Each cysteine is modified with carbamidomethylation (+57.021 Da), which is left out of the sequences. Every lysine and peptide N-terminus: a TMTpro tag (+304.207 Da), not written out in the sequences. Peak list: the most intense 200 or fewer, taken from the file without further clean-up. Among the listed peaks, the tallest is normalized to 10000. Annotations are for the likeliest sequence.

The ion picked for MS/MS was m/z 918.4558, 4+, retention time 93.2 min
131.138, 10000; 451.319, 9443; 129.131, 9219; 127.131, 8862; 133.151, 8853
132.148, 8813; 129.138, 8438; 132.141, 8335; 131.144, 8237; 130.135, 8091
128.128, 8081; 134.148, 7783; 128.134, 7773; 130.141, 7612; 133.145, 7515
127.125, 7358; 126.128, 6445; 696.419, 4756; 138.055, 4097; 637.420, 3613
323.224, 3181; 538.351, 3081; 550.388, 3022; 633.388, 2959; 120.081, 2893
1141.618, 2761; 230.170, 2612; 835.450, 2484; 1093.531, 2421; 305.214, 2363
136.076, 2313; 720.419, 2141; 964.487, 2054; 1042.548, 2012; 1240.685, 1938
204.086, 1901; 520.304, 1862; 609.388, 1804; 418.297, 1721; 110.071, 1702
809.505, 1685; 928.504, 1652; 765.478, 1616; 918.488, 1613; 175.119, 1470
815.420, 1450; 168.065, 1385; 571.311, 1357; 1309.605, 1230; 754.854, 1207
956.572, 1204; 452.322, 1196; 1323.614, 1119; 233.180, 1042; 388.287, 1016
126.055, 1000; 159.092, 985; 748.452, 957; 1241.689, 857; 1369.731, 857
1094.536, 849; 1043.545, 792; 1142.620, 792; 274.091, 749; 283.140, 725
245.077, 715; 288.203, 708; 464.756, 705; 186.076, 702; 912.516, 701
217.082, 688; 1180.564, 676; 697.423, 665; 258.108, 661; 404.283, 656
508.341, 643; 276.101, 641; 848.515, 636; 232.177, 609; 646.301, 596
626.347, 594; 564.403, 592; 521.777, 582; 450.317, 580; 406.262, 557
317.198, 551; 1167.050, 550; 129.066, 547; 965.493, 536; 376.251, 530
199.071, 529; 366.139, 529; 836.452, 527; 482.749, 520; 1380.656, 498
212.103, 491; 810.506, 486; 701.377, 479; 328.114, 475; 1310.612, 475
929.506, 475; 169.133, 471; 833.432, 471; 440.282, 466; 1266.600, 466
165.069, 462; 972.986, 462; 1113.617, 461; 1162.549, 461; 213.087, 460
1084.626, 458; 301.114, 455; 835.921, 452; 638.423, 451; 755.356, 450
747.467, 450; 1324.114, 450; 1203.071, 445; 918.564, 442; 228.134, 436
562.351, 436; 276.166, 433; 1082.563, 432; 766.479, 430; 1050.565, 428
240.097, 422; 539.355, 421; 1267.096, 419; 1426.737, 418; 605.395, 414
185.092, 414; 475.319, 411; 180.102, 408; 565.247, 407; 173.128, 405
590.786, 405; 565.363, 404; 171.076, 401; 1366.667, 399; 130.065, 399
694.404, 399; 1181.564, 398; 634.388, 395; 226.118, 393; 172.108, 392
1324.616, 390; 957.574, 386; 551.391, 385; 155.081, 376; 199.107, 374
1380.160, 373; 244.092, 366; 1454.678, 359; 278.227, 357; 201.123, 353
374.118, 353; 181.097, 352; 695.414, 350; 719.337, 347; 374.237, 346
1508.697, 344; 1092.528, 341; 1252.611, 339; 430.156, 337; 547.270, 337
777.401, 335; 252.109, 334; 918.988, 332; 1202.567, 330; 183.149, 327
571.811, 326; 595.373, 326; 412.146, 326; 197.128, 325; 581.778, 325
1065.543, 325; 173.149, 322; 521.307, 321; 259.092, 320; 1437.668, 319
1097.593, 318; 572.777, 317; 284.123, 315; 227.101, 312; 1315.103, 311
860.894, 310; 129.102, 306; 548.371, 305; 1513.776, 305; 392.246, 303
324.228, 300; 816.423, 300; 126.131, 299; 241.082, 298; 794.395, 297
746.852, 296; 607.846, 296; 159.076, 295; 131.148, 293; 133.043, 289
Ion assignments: 451.32 is y1, 550.39 is y2, 637.42 is y3, 765.48 is y4, 912.52 is y5, 406.26 is b1, 520.30 is b2, 633.39 is b3, 720.42 is b4, 835.45 is b5, 964.49 is b6, 1093.53 is b7, 1180.56 is b8, 1309.61 is b9, 1437.67 is b10, 1508.70 is b11, 1167.05 is b18++, 1202.57 is b19++, 1266.60 is b20++, 1323.61 is b21++, 1380.16 is b22++, 747.47 is y4-H2O, 748.45 is y4-NH3, 374.24 is y4-H2O++, 848.52 is y5-CH4SO, 1162.55 is b8-H2O, 1315.10 is b21-NH3++, 605.40 is a3, 1065.54 is a7, 374.12 is internal-DEE, 110.07 is immonium H, 305.21 is whole tag, 126.13 is reporter, 126.13 is reporter, 127.13 is reporter, 127.13 is reporter, 128.13 is reporter, 128.13 is reporter, 129.13 is reporter, 129.14 is reporter, 130.14 is reporter, 130.14 is reporter, 131.14 is reporter, 131.14 is reporter, 131.15 is reporter, 132.14 is reporter, 132.15 is reporter, 133.15 is reporter, 133.15 is reporter, 134.15 is reporter, 452.32 is y1 13C, 521.31 is b2 13C, 551.39 is y2 13C, 634.39 is b3 13C, 638.42 is y3 13C, 766.48 is y4 13C, 836.45 is b5 13C, 965.49 is b6 13C, 1094.54 is b7 13C, 1181.56 is b8 13C, 1203.07 is b19++ 13C, 1267.10 is b20++ 13C, 1310.61 is b9 13C, 1324.11 is b21++ 13C, 1324.62 is b21++ 13C2, 1380.66 is b22++ 13C
Suggested sequence: TNISDEESEQATEMLVHNAQNLM[Oxidation]QSVK
Est. probability: 99%
Modified residues: oxidation on M23; Calculated monoisotopic mass: 3669.8111 Da; Precursor error: -4.6 ppm; Share of listed intensity explained: 65%; Bond coverage: 20 of 26; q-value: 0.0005; Protein's organism: Homo sapiens; Neutral mass: 3669.794 Da; Order taken from the database: T12-N18

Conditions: The sample analysed here came from Homo sapiens. Protease for the digest: trypsin. Spectra were recorded on Orbitrap Exploris 480 using HCD fragmentation.